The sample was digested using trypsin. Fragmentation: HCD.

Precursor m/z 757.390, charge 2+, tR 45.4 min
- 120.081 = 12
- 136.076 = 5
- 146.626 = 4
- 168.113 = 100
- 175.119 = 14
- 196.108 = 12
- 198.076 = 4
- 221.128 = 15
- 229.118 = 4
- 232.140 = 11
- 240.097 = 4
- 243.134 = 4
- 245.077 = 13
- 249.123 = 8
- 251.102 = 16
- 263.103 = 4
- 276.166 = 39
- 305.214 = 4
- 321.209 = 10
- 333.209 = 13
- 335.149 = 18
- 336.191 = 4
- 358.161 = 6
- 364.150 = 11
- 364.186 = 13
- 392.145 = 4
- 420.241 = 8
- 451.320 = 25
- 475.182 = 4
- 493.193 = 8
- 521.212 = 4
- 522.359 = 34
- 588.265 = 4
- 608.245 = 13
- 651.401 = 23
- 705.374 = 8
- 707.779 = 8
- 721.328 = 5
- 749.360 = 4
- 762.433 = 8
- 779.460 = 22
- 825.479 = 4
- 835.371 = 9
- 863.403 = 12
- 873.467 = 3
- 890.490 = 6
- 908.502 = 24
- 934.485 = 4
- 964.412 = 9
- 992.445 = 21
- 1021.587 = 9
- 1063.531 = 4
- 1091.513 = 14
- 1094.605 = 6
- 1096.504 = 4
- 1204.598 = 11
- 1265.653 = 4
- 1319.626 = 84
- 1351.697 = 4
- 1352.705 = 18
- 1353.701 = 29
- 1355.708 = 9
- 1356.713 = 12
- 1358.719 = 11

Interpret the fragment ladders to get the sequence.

The neutral mass is 1512.765 Da for the 2+ precursor at m/z 757.390.

y series, read from the C-terminus, beginning at water plus a proton (19.018):
y1 451.320: +432.302 = K(+304.21)
y2 522.359: +71.039 = A
y3 651.401: +129.042 = E
y4 779.460: +128.059 = Q
y5 908.502: +129.042 = E
y6 1021.587: +113.085 = L/I
y8 1265.653: +244.066 = maybe D + E; order not shown
From the final y ion to the whole peptide (MH+): 248.12 = maybe F + T; order not shown

b series, N-terminal end first, starting from the mass of a proton (1.007):
b2 249.123: +248.116 = maybe F + T; order not shown
b3 364.150: +115.027 = D
b4 493.193: +129.043 = E

Putting the steps together: [248.116 Da]DELEQEAK[+304.2071]. This is not a full sequence. L is written for L/I.

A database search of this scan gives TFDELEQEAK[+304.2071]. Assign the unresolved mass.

TF weighs 248.116, for the gap of 248.116.
Whole peptide: calculated 1512.763 Da, measured 1512.765.

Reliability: firm
Matched peaks:
120.081  imm. F
221.128  a2+
249.123  b2+
305.214  tag ion
358.161  internal-DEL
364.150  b3+
392.145  internal-FDE
451.320  y1+
475.182  b4-H2O+
493.193  b4+
522.359  y2+
588.265  b5-H2O+
651.401  y3+
762.433  y4-NH3+
779.460  y4+
890.490  y5-H2O+
908.502  y5+
1021.587  y6+
1265.653  y8+